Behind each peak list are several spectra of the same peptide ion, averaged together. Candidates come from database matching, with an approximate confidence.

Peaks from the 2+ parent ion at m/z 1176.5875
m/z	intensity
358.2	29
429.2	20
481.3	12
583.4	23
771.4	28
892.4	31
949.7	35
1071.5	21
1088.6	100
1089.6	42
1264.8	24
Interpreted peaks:
- 358.2: y3-NH3
- 429.2: y4-NH3 or b4
- 583.4: b6-NH3
- 892.4: y8
- 949.7: b9
- 1071.5: y10-NH3
- 1088.6: y10
- 1089.6: y10 iso1
- 1264.8: b12
Call: LTTIGNIVHESVPVSDDEANNK, probability 0.60; or something unlisted, probability 0.40

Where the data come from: Sample species: Zea mays. Spectra were acquired by HCD fragmentation. The fragment scans are low resolution (about ±0.5 m/z).